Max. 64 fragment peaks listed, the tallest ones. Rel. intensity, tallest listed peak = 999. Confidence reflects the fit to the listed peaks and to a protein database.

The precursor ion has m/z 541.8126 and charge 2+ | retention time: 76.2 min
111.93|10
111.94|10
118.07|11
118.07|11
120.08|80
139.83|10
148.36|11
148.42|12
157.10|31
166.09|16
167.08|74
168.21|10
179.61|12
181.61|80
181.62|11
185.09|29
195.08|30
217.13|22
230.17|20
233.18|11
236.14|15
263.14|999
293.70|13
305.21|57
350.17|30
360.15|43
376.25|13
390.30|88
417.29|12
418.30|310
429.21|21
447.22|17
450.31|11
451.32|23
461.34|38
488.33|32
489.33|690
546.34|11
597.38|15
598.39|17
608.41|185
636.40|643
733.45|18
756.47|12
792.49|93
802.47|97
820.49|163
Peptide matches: {"(+304.21)-LAFPSPF": "99%"}
Modified residues: a TMTpro tag on the N-terminus; Elemental formula: C48[13C]7H80N8[15N]2O12; Monoisotopic mass: 1081.6133 Da; Precursor error: -2.4 ppm; Source protein: Sequestosome-1 (SQSTM1, Q13501); Position in protein: 166-172; Protein's organism: Homo sapiens; Precursor neutral mass: 1081.611 Da; Cleavage: one end was not made by the enzyme; Order not fixed by the main ion series: none
Fragment annotation: 120.08 is imm. F; 157.10 is PS-CO internal; 166.09 is y1; 167.08 is PS-H2O internal; 185.09 is PS internal; 263.14 is y2; 305.21 is intact tag; 350.17 is y3; 390.30 is a1; 418.30 is b1; 429.21 is y4-H2O; 447.22 is y4; 461.34 is a2; 489.33 is b2; 608.41 is a3; 636.40 is b3; 733.45 is b4; 792.49 is a5; 802.47 is b5-H2O; 820.49 is b5

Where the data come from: This one is from Homo sapiens. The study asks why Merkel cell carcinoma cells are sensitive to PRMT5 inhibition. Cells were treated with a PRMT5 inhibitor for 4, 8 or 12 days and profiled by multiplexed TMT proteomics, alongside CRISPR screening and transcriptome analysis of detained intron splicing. Sample details: material: Merkel cell carcinoma cells. The peptides come from proteins digested with trypsin. Fragmentation was carried out by HCD, with Orbitrap Eclipse as the instrument.